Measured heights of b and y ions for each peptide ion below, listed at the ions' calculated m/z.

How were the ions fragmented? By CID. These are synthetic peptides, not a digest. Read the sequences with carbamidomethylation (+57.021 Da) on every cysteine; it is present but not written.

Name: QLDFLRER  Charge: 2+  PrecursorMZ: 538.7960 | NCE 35
175.119:13 = y1,
242.150:3 = b2,
287.177:1 = y4^2,
304.162:6 = y2,
357.177:3 = b3,
360.711:100 = y5^2,
387.219:1 = b6^2,
418.225:14 = y6^2,
451.740:2 = b7^2,
460.263:3 = y3,
474.767:7 = y7^2,
504.245:2 = b4,
573.347:2 = y4,
720.415:18 = y5,
773.430:2 = b6,
835.442:6 = y6,
902.473:20 = b7,
948.526:3 = y7

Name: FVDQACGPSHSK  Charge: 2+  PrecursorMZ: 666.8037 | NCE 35
234.145:8 = y2,
247.144:14 = b2,
362.171:13 = b3,
371.204:7 = y3,
386.674:1 = y7^2,
422.193:2 = y8^2,
458.236:4 = y4,
486.222:16 = y9^2,
490.230:10 = b4,
543.735:100 = y10^2,
550.235:1 = b10^2,
555.289:17 = y5,
561.267:20 = b5,
593.269:17 = y11^2,
593.751:17 = b11^2,
612.310:62 = y6,
721.297:9 = b6,
772.341:64 = y7,
778.319:4 = b7,
843.378:51 = y8,
875.372:1 = b8,
962.404:3 = b9,
971.436:19 = y9,
1086.463:55 = y10,
1099.463:21 = b10,
1185.532:1 = y11,
1186.495:9 = b11

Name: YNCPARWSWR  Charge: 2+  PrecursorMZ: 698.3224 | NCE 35
278.114:33 = b2,
361.198:14 = y2,
395.709:5 = y5^2,
431.228:9 = y6^2,
438.144:48 = b3,
448.230:35 = y3,
479.754:67 = y7^2,
518.227:5 = b8^2,
535.197:10 = b4,
559.769:53 = y8^2,
606.234:3 = b5,
611.267:7 = b9^2,
616.791:13 = y9^2,
634.310:100 = y4,
762.335:43 = b6,
790.411:3 = y5,
861.448:4 = y6,
948.414:24 = b7,
958.501:11 = y7,
1035.447:43 = b8,
1118.531:3 = y8,
1221.526:100 = b9,
1232.574:2 = y9

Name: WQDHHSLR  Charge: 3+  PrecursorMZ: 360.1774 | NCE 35
144.605:1 = y2^2,
256.651:1 = y4^2,
288.203:15 = y2,
325.180:78 = y5^2,
352.649:1 = b5^2,
375.235:98 = y3,
382.694:100 = y6^2,
396.165:12 = b6^2,
430.172:56 = b3,
446.723:97 = y7^2,
512.294:17 = y4,
567.231:9 = b4,
649.353:2 = y5,
704.290:1 = b5,
764.380:1 = y6,
791.322:1 = b6,
892.438:1 = y7,
904.406:1 = b7